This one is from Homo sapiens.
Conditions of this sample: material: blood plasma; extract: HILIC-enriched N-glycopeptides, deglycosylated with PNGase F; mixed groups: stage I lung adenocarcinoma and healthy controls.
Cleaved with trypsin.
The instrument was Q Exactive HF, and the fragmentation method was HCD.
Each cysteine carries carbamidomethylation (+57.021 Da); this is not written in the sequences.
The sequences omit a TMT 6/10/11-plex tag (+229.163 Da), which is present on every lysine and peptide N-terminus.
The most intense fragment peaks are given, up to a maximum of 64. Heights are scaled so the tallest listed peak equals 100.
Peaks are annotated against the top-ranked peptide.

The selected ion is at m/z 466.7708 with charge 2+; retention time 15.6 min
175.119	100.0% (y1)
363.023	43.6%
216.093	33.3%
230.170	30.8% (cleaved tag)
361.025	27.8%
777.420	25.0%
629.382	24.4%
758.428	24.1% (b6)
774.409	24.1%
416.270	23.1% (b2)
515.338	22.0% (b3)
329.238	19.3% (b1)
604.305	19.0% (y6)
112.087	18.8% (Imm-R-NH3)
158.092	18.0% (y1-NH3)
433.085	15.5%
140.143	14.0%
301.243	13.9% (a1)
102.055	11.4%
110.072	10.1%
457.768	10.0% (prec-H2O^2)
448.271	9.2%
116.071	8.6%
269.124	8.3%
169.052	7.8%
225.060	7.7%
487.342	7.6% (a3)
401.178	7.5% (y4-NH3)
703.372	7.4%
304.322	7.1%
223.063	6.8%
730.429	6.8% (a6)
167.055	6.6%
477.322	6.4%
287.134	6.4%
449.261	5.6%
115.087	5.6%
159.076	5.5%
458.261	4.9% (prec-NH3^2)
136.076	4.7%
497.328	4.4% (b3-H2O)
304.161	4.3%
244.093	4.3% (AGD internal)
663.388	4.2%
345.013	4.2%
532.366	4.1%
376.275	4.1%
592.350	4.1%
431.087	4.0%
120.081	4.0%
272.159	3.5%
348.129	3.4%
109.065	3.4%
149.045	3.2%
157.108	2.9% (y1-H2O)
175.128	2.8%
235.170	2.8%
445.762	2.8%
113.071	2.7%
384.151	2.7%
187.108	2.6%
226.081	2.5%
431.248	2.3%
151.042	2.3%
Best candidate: VSVAGDR
P(correct): 0.35
Also possible: VSVADGR (confidence 0.30); anything else (confidence 0.35)
Neutral mass: 931.527 Da